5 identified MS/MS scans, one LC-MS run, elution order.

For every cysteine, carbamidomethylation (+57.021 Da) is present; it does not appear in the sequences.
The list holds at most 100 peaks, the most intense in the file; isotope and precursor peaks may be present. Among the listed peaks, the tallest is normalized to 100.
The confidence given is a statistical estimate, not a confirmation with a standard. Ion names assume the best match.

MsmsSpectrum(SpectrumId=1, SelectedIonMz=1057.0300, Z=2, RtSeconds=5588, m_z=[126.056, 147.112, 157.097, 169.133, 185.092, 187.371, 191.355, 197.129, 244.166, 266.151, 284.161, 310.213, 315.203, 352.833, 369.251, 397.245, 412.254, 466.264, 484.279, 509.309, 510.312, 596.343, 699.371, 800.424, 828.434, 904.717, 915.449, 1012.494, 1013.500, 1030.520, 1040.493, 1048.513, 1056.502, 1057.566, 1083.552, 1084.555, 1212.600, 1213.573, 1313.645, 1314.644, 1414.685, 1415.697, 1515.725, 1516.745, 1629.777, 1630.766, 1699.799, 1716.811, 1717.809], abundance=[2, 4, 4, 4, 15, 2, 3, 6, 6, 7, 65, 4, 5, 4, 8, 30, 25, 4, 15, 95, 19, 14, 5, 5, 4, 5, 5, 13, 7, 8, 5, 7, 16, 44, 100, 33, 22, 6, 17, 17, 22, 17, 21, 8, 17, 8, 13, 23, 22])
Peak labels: 147.11 y1, 157.10 a2, 169.13 int(PV-CO), 185.09 b2, 197.13 int(PV), 266.15 b3-H2O, 284.16 b3, 310.21 int(PVL), 315.20 y3, 369.25 a4, 397.25 b4, 412.25 y4, 466.26 b5-H2O, 484.28 b5, 509.31 y5, 510.31 y5 M+1, 596.34 y6, 699.37 b7, 800.42 b8, 828.43 y8, 915.45 y9, 1012.49 b10-H2O, 1013.50 b10-H2O M+1, 1030.52 b10, 1048.51 precursor-NH3(2+), 1083.55 y11, 1084.56 y11 M+1, 1212.60 y12, 1313.65 y13, 1314.64 y13 M+1, 1414.69 y14, 1415.70 y14 M+1, 1515.73 y15, 1629.78 y16, 1699.80 y17-NH3, 1716.81 y17, 1717.81 y17 M+1
Rank 1: SPVLSNTTTEPASTMSPPPAK
Assignment confidence: near certain
Bonds covered: 16 of 20; Order taken from the database: S1-P2, P11-A12, T14-M15, P19-A20

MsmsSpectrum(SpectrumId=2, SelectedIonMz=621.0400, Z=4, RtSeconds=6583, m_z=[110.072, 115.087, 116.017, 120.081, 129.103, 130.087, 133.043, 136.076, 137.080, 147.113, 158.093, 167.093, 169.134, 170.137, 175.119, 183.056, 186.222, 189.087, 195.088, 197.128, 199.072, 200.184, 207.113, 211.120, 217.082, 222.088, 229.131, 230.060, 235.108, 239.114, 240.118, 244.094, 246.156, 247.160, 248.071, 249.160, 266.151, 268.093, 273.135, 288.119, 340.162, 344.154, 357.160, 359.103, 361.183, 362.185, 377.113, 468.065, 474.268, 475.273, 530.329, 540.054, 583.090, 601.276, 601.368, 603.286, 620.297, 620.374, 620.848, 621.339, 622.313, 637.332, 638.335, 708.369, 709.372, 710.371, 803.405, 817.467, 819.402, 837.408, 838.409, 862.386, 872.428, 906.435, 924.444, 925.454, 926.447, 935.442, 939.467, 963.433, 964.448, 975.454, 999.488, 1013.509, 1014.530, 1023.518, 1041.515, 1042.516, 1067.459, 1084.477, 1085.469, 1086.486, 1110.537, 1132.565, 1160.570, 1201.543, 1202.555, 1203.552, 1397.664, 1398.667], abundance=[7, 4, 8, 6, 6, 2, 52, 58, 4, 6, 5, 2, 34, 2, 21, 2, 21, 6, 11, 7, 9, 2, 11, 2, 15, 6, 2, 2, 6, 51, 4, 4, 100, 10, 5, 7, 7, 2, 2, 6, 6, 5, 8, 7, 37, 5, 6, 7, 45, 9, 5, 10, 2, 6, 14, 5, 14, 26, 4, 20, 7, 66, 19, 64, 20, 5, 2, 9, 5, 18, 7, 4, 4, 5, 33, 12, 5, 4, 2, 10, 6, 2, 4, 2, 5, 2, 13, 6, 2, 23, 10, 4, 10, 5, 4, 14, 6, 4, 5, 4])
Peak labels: 110.07 immonium H, 133.04 immonium C(cam), 136.08 immonium Y, 137.08 immonium Y M+1, 158.09 y1-NH3, 169.13 int(PV-CO), 170.14 int(PV-CO) M+1, 175.12 y1, 189.09 int(SE-CO), 197.13 int(PV), 199.07 int(SE-H2O), 207.11 int(AY-CO), 211.12 a2, 217.08 int(SE), 229.13 y2-NH3, 230.06 int(CS-H2O), 235.11 int(AY), 239.11 b2, 240.12 b2 M+1, 246.16 y2, 247.16 y2 M+1, 248.07 int(CS), 288.12 int(TGE), 340.16 b3, 344.15 y3-NH3, 357.16 int(VCP), 359.10 int(CSE-H2O), 361.18 y3, 362.19 y3 M+1, 377.11 int(CSE), 474.27 y4, 475.27 y4 M+1, 601.28 b10(2+), 637.33 y5, 638.34 y5 M+1, 708.37 y6, 709.37 y6 M+1, 710.37 y6 M+2, 819.40 y7-H2O, 837.41 y7, 838.41 y7 M+1, 906.44 y8-H2O, 924.44 y8, 925.45 y8 M+1, 1041.52 b9, 1042.52 b9 M+1, 1084.48 y9, 1201.54 b10, 1202.56 b10 M+1, 1203.55 b10 M+2, 1397.66 b12, 1398.67 b12 M+1
Rank 1: THTGERPYVCPVCSEAYIDAR
Assignment confidence: near certain
Bonds covered: 13 of 20; Order taken from the database: T1-H2, G4-V9, P11-V12

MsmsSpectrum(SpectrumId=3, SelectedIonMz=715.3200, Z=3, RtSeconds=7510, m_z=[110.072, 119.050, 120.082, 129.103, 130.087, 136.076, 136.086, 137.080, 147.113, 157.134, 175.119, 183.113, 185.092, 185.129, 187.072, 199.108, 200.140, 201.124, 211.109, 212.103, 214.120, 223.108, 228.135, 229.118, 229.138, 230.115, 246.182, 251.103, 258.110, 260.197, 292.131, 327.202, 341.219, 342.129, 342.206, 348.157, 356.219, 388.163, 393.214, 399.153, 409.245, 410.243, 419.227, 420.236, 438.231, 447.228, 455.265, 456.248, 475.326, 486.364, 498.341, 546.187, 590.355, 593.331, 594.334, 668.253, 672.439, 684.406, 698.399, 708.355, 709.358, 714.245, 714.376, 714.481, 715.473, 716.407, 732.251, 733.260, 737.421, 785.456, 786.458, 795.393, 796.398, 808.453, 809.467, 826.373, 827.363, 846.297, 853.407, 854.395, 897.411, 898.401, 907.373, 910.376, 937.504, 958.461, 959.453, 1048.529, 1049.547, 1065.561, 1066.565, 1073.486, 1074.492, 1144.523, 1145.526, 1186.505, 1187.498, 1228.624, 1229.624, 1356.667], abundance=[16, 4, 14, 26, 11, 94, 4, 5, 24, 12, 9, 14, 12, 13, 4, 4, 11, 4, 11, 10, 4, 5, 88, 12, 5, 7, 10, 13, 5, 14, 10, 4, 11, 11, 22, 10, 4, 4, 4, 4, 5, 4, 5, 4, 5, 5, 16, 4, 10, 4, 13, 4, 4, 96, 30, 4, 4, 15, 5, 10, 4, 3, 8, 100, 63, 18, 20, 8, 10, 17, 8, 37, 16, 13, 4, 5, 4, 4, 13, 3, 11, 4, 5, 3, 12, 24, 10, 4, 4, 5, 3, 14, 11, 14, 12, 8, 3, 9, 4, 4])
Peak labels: 129.10 y1-H2O, 130.09 y1-NH3, 136.08 immonium Y, 137.08 immonium Y M+1, 147.11 y1, 185.09 int(PS), 187.07 int(AD), 200.14 a2, 211.11 b2-NH3, 212.10 int(NP), 223.11 int(YS-CO), 228.14 b2, 229.14 b2 M+1, 246.18 y2, 251.10 int(YS), 341.22 b3, 342.13 int(PED), 348.16 int(PSY), 399.15 int(PEDG), 409.25 y3, 438.23 b4-NH3, 447.23 int(PSYV), 455.27 b4, 546.19 int(PEDGM[Oxidation]), 593.33 y5, 594.33 y5 M+1, 708.36 y6, 709.36 y6 M+1, 795.39 y7, 796.40 y7 M+1, 853.41 b8, 958.46 y8, 1073.49 y9, 1074.49 y9 M+1, 1144.52 y10, 1145.53 y10 M+1, 1186.51 b11, 1187.50 b11 M+1
Rank 1: LNINPEDGM[Oxidation]ADYSDPSYVK
Assignment confidence: near certain
Bonds covered: 13 of 18; Order taken from the database: L1-N2, P5-G8, P15-S16

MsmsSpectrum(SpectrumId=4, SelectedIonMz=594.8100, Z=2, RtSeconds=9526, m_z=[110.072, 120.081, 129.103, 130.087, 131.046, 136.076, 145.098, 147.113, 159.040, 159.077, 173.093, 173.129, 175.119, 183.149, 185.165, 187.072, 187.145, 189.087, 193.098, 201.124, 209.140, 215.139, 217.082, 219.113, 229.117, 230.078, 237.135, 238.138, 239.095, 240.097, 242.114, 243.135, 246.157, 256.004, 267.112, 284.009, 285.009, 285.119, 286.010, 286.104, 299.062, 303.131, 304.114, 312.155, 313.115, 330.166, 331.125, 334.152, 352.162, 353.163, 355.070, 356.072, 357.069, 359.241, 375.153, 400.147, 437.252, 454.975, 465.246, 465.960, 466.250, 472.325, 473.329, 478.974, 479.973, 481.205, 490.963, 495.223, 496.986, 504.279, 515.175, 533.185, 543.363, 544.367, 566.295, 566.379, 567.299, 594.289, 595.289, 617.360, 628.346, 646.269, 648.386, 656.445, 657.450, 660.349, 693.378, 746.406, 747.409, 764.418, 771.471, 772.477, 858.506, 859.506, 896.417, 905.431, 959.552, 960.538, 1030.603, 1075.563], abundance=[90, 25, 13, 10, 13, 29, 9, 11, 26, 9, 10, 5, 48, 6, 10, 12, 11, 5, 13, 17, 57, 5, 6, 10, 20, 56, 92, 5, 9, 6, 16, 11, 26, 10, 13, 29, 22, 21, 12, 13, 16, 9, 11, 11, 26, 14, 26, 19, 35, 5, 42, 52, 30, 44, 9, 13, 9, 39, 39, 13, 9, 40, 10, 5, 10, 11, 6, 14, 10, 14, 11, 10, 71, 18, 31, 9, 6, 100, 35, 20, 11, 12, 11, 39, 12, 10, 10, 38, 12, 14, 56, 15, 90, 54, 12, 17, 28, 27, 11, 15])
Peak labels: 131.05 a1, 159.04 b1, 175.12 y1, 230.08 b2, 246.16 y2, 286.10 int(TSD-H2O), 303.13 a3, 304.11 int(TSD), 313.12 b3-H2O, 331.13 b3, 359.24 y3, 375.15 int(ATSD), 400.15 b4-H2O, 472.33 y4, 473.33 y4 M+1, 515.18 b5-H2O, 533.19 b5, 543.36 y5, 544.37 y5 M+1, 646.27 b6, 656.45 y6, 657.45 y6 M+1, 771.47 y7, 772.48 y7 M+1, 858.51 y8, 859.51 y8 M+1, 959.55 y9
Rank 1: [Carbamyl]-DATSDLAIIAR
Assignment confidence: very likely
Bonds covered: 10 of 10; Order taken from the database: none
Likely also present: FRQDLMNIAGTTLSSK, 3+, precursor 594.65. Ions: 147.11 y1, 660.35 b5, 693.38 y7, 764.42 y8, 905.43 b7

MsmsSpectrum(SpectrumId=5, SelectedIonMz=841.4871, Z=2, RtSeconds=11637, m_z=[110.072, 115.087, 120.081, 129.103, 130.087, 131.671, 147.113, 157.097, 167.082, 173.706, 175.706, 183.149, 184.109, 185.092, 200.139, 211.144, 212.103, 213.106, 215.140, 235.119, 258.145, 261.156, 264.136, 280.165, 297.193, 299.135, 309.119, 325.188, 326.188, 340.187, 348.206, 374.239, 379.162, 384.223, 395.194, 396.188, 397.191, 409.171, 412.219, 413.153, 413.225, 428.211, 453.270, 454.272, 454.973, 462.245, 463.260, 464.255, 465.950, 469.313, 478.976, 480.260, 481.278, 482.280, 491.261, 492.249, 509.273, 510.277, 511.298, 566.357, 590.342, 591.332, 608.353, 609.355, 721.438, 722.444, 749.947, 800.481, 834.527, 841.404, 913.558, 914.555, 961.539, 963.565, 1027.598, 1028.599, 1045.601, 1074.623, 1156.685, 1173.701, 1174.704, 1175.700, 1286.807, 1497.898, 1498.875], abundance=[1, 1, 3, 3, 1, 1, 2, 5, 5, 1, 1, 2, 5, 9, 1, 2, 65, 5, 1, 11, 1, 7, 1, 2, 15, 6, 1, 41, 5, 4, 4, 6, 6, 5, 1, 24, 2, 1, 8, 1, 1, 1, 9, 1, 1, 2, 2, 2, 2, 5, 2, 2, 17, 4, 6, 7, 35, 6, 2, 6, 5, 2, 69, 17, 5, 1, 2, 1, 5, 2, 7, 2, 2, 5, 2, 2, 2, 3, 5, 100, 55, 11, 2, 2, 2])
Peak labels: 110.07 immonium H, 129.10 y1-H2O, 130.09 y1-NH3, 147.11 y1, 157.10 a2, 167.08 b2-H2O, 183.15 int(IP-CO), 184.11 int(PN-CO), 185.09 b2, 211.14 int(IP), 212.10 int(PN), 213.11 int(PN) M+1, 235.12 int(PH), 261.16 y2, 264.14 b3-H2O, 299.14 int(SPN), 325.19 int(PNI), 326.19 int(PNI) M+1, 340.19 int(PIE), 348.21 int(IPH), 374.24 y3, 379.16 b4-NH3, 396.19 b4, 397.19 b4 M+1, 412.22 int(SPNI), 413.23 int(SPNI) M+1, 453.27 int(IPIE), 454.27 int(IPIE) M+1, 462.25 int(PHIN), 481.28 a5, 482.28 a5 M+1, 491.26 b5-H2O, 492.25 b5-NH3, 509.27 b5, 510.28 b5 M+1, 511.30 y4, 566.36 int(PIELI), 591.33 y5-NH3, 608.35 y5, 609.36 y5 M+1, 721.44 y6, 722.44 y6 M+1, 834.53 y7, 961.54 b9, 963.57 y8, 1074.62 b10, 1156.69 y10-NH3, 1173.70 y10, 1174.70 y10 M+1, 1175.70 y10 M+2
Rank 1: PSPNIPIELIPHINK
Assignment confidence: near certain
Bonds covered: 11 of 14; Order taken from the database: P1-S2, P3-N4, P6-I7

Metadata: The sample was sourced from Homo sapiens. HEK293T cell lysate digested and fractionated offline into 12 fractions; each fraction analysed by LC-MS/MS on a Q Exactive in duplicate (A/B). Conditions of this sample: strain: HEK293T; material: cells; method: Q Exactive, data-dependent MS/MS. The digesting enzyme was trypsin. For these spectra the fragmentation method was HCD.